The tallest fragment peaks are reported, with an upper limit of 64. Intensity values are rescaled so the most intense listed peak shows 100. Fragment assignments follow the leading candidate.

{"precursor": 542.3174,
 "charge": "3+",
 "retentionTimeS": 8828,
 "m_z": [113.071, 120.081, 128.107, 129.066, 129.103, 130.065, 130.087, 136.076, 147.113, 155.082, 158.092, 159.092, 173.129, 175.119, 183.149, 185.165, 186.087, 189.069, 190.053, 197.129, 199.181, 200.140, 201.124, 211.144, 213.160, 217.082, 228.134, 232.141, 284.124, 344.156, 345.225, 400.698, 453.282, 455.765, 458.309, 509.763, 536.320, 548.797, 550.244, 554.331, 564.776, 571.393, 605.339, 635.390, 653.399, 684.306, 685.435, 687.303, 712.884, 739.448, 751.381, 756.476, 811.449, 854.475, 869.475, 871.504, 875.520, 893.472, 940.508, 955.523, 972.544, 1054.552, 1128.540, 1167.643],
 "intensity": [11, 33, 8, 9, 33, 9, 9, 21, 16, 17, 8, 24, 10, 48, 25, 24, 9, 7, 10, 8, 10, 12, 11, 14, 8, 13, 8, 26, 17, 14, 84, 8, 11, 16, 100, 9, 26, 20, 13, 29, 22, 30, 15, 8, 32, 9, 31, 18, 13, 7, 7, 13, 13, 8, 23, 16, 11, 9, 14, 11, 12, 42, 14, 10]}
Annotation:
175.119	y1 +R
232.141	y2 +G
345.225	y3 +L
458.309	y4 +I
571.393	y5 +L
685.435	y6 +N
756.476	y7 +A
871.504	y8 +D
972.544	y9 +T
453.282	b5
554.331	b6 +T
653.399	b7 +V
869.475	b9 +TD
940.508	b10 +A
1054.552	b11 +N
1167.643	b12 +L
158.092	y1-NH3
739.448	y7-NH3
854.475	y8-NH3
955.523	y9-NH3
113.071	b3-H2O^2
635.390	b7-H2O
155.082	int GP
173.129	int TV-CO
183.149	int PL-CO
186.087	int AN
200.140	int NL-CO
201.124	int TV
211.144	int PL
217.082	int TD
228.134	int NL
Proposed sequence: KGGPLTVTDANLILGR (99%)
Modifications: none
Molecular formula: C71H125N21O22
Cleavages seen: 11 of 15
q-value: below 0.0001
Observed mass: 1623.930 Da

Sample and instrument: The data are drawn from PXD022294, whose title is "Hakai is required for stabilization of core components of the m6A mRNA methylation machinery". Species sampled: Drosophila melanogaster. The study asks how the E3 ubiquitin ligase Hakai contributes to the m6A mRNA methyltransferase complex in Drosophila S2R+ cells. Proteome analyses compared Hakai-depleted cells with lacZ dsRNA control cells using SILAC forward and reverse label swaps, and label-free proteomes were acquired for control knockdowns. Sample details: strain: S2R+; material: cells; genotype: control knockdown (lacZ dsRNA). Protease: trypsin. Run on Q Exactive Plus, fragmented with HCD.